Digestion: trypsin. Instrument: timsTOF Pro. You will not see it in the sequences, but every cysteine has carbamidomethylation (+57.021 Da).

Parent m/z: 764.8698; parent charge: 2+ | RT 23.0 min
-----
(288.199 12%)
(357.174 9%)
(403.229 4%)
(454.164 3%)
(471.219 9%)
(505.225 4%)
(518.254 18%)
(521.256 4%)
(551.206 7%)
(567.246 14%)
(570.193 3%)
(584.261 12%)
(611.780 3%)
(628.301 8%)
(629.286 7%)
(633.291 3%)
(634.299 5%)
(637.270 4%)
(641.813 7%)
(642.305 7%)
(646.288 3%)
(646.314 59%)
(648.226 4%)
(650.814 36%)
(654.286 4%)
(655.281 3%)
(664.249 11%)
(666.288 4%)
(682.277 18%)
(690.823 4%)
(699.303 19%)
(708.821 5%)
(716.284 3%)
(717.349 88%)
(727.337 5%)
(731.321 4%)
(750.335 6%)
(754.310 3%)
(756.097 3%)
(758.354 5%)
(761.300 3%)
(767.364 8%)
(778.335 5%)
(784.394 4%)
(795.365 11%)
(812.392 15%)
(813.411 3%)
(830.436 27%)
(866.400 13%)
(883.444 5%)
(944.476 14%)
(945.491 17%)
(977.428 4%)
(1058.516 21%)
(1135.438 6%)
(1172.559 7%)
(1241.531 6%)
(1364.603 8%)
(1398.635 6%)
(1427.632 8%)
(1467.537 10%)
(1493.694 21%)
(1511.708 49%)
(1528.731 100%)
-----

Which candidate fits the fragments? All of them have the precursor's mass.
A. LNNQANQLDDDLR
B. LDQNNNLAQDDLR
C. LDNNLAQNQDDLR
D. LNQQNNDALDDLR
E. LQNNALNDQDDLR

The answer is LDQNNNLAQDDLR, option B.

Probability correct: 99%
Peak annotations: y2 +LR 288.199, y3 +D 403.229, y4 +D 518.254, y5 +Q 646.314, y6 +A 717.349, y7 +L 830.436, y8 +N 944.476, y9 +N 1058.516, y10 +N 1172.559, y11^2 +Q 650.814, b3 +LDQ 357.174, b4 +N 471.219, b6 +NN 699.303, b7 +L 812.392, b11 1241.531, y5-18 628.301, y5-17 629.286, y7-17 813.411, y9-17^2 521.256, y11-18^2 641.813, y11-17^2 642.305, y12-17 1398.635, b5-18 567.246, b6-17 682.277, b7-17 795.365, b8-17 866.400, a7 784.394, p 1528.731